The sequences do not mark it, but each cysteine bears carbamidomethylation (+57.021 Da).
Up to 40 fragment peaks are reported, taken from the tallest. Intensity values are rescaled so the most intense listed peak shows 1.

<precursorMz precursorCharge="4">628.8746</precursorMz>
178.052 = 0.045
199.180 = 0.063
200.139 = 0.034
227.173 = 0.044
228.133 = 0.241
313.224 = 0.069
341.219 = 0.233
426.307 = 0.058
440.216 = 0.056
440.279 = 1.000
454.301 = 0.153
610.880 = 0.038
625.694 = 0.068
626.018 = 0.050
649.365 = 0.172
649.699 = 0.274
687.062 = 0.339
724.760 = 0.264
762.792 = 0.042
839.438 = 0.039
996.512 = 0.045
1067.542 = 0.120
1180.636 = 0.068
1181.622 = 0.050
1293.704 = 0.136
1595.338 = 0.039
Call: GGIILIAATNRPDILDPALLRPGR - 90%
Mods: none
Formula: C112H194N34O31
Precursor mass error: +1.7 ppm
Matched intensity: 82%
Bonds covered: 7 of 23
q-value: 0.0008
Taxon: Amycolatopsis mediterranei
Measured neutral mass: 2511.469 Da
Assignments: int. II-CO 199.18; a3 200.14; int. II 227.17; b3 228.13; a4 313.22; b4 341.22; a5 426.31; y8(2+) 440.28; b5 454.30; y11(2+) 610.88; y17(3+) 625.69; y18(3+) 649.37; y18(3+)+i 649.70; y19(3+) 687.06; y20(3+) 724.76

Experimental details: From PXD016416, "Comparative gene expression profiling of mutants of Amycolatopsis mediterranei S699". Source species: Amycolatopsis mediterranei S699. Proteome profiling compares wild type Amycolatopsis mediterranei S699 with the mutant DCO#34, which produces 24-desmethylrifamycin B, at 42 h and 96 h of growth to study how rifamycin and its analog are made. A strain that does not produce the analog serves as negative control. Experimental condition: material: cells. Enzymatic digestion was performed using trypsin. Tandem mass spectra were obtained on Q Exactive.